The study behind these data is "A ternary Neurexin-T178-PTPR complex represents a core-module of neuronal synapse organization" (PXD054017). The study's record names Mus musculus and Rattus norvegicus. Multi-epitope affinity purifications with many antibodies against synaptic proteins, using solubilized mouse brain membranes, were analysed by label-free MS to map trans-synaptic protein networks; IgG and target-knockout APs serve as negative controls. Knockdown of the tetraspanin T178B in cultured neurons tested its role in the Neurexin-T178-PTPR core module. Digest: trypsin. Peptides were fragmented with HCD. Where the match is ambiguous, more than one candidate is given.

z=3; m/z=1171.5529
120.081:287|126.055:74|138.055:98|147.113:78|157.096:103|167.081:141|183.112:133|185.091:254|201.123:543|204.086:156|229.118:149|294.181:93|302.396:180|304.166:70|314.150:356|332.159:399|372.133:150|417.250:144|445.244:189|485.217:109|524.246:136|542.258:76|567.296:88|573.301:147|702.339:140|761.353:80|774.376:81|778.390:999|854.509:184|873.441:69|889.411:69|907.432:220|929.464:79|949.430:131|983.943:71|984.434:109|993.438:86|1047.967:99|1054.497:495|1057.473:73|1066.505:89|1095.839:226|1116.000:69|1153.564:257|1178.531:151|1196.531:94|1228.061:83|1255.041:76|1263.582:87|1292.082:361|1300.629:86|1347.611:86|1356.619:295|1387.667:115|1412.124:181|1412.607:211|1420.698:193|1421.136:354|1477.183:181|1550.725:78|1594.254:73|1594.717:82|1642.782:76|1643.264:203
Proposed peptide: EVPSFLQEGAVFDRYEEESFVFEPNC(cam)LFK, almost certain, 99%
Formula: C162H230N36O50S; Mass error: +2.5 ppm; Matched intensity: 71%
What each peak is: 120.081 imm. F, 147.113 y1, 157.096 internal-PS-CO, 167.081 internal-PS-H2O, 185.091 internal-PS, 201.123 a2, 229.118 b2, 294.181 y2, 314.150 internal-PSF-H2O, 332.159 internal-PSF, 372.133 internal-PNC(cam), 445.244 internal-PSFL, 485.217 internal-PNC(cam)L, 542.258 b5-H2O, 567.296 y4, 573.301 internal-PSFLQ, 702.339 internal-PSFLQE, 761.353 y6-NH3, 778.390 y6, 889.411 y7-H2O, 907.432 y7, 1054.497 y8, 1153.564 y9, 1178.531 y18++, 1228.061 y19++, 1263.582 y20++, 1292.082 y21++, 1300.629 y10, 1347.611 y22-H2O++, 1356.619 y22++, 1387.667 y11, 1412.124 y23-NH3++, 1412.607 y23-NH3++ isotope, 1477.183 y24++, 1550.725 y25++, 1594.254 y26++, 1642.782 y27++, 1643.264 y27++ isotope